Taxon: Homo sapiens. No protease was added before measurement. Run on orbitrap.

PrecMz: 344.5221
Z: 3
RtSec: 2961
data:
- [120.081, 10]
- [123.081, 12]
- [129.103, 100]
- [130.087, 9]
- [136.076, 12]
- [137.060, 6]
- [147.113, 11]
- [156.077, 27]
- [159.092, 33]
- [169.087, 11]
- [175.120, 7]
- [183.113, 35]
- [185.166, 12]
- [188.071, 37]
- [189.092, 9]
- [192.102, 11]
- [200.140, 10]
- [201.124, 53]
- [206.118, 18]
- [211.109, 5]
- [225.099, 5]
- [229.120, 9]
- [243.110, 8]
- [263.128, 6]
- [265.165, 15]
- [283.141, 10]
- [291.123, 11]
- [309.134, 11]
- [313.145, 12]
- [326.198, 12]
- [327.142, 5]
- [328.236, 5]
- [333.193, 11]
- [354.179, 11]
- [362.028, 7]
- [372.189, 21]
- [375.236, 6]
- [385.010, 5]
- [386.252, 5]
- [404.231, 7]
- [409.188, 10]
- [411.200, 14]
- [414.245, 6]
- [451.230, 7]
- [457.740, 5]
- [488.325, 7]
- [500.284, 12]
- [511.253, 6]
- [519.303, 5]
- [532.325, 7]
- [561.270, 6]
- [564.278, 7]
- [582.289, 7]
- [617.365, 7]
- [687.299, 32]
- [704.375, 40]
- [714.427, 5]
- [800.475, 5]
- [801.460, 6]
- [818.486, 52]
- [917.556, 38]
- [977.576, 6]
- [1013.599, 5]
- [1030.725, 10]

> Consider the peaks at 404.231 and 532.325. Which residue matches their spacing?
Gap 128.094: lysine (K), residue mass 128.095.

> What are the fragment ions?
201.124 (a2) | 704.375 (y6) | 159.092 (Imm-W) | 333.193 (y2) | 229.120 (b2) | 532.325 (y4) | 404.231 (y3) | 457.740 (y8-H2O++) | 211.109 (b2-H2O)

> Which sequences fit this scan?
VEVGDKAKW [99%]

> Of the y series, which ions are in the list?
y2, y3, y4 and y6.

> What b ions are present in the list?
b2.

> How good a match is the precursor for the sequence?
Error in ppm: -0.3 (calculated m/z 344.5222).

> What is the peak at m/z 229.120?
The identity of the m/z 229.120 peak is b2: the first 2 residues (VE), charge 1+.